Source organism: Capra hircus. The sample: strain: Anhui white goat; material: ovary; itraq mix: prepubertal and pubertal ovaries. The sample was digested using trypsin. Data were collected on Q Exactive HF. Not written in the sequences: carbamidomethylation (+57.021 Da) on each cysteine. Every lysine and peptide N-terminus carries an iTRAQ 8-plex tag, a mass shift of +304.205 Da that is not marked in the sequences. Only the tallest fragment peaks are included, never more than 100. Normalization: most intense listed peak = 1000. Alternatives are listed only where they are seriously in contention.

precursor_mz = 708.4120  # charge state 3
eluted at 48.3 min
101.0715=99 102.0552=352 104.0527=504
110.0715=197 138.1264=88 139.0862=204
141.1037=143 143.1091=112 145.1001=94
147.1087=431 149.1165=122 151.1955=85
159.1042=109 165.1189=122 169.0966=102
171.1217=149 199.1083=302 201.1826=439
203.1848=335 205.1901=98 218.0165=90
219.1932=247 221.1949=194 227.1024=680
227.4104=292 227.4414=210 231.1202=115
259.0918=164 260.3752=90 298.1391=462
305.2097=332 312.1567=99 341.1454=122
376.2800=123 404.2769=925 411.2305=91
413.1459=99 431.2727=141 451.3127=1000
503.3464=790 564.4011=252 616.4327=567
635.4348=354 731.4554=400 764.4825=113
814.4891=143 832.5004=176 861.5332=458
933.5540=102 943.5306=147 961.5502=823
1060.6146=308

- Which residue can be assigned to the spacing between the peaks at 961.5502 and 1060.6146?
  A gap of 99.0644 fits valine (V), residue mass 99.0684.

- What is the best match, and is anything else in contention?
  #1 VVLN(deam)TEVMAPEAIK	99%

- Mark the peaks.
  * 451.3127 = y1
* 404.2769 = b1
* 961.5502 = b6
* 503.3464 = b2
* 227.1024 = internal-PE
* 616.4327 = b3
* 104.0527 = M immonium
* 298.1391 = internal-APE
* 861.5332 = y5
* 731.4554 = b4
* 635.4348 = y3
* 102.0552 = E immonium
* 305.2097 = whole tag
* 1060.6146 = b7
* 199.1083 = internal-PE-28
* 564.4011 = y2
* 832.5004 = b5
* 943.5306 = b6-18
* 814.4891 = b5-18
* 431.2727 = y5^2+
* 376.2800 = a1
* 764.4825 = y4
* 933.5540 = a6
* 169.0966 = internal-AP

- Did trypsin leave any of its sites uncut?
  It has none.

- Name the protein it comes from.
  Cholesterol side-chain cleavage enzyme, mitochondrial (CYP11A1, P79153), residues 152 to 165.